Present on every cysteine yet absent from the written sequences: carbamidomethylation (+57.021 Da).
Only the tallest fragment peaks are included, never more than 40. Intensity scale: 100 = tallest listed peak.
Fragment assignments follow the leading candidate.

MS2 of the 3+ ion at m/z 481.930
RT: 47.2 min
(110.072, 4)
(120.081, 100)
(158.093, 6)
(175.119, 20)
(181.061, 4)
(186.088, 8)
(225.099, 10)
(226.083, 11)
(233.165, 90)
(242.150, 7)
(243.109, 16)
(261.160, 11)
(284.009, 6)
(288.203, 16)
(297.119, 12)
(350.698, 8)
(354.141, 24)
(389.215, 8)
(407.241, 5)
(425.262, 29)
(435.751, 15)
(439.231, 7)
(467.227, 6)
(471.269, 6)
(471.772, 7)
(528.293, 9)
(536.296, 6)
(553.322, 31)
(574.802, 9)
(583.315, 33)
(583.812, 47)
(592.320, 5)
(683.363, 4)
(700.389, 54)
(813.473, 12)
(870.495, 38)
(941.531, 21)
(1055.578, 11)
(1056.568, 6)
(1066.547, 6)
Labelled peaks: 175.119: y1 +R | 288.203: y2 +L | 425.262: y3 +H | 553.322: y4 +Q | 700.389: y5 +F | 350.698: y5++ | 813.473: y6 +L | 407.241: y6++ | 870.495: y7 +G | 435.751: y7++ | 941.531: y8 +A | 471.269: y8++ | 1055.578: y9 +N | 528.293: y9++ | 592.320: y10++ +Q | 261.160: b2 +FI | 389.215: b3 +Q | 158.093: y1-NH3 | 536.296: y4-NH3 | 683.363: y5-NH3 | 583.812: y10-NH3++ | 233.165: a2 | 186.088: int NA | 242.150: int IQ | 243.109: int QN | 110.072: immonium H | 120.081: immonium F | 471.772: y8++ M+1
Suggested sequence: FIQNAGLFQHLR 0.90
PTMs: none; Formula: C67H102N20O16; Monoisotopic mass: 1442.7783 Da; Cleavages seen: 10 of 11; Taxon: Homo sapiens; Measured neutral mass: 1442.768 Da; Order taken from the database: F1-I2

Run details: organism=Homo sapiens. Fragmented using HCD.